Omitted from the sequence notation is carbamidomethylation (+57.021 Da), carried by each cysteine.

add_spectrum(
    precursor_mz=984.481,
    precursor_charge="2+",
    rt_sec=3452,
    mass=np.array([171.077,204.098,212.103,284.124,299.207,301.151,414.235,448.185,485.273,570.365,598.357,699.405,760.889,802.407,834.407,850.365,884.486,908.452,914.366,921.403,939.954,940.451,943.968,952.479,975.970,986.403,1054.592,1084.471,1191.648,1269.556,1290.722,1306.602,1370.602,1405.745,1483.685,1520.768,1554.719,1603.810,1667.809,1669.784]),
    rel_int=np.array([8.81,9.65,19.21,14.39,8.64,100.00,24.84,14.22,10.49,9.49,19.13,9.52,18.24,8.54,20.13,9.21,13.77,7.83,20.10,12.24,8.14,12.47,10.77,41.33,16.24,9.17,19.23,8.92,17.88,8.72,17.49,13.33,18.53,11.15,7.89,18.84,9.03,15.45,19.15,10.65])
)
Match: KVADALTNAVAHVDDM[Oxidation]PNA
ID confidence: 0.99
Modified residues: oxidation on M16; Molecular formula: C82H134N24O30S; Calculated monoisotopic mass: 1966.9418 Da; Bond coverage: 14 of 18; Species: Homo sapiens; Precursor neutral mass: 1966.947 Da
Ions assigned:
mz,ion
204.10,y2
212.10,internal PN
284.12,y3-NH3
299.21,b3
301.15,y3
414.24,b4
448.19,y4
485.27,b5
570.37,a6
598.36,b6
699.41,b7
760.89,b15²⁺
834.41,b16²⁺
850.37,y8-CH4SO
884.49,b9
914.37,y8
921.40,y9-CH4SO
939.95,b18²⁺
940.45,b18²⁺ isotope
952.48,parent-CH4SO²⁺
975.97,parent-NH3²⁺
1054.59,b11
1084.47,y10
1191.65,b12
1269.56,y12
1290.72,b13
1306.60,y13-CH4SO
1370.60,y13
1405.75,b14
1483.69,y14
1520.77,b15
1554.72,y15
1603.81,b16-CH4SO
1667.81,b16

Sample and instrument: The origin of the sample is Homo sapiens. The sample: material: lung tissue; clinical group: adjacent non-malignant lung tissue; method: nanoLC-MS/MS, Q Exactive Plus, data-dependent, label-free. How were the ions fragmented? By HCD.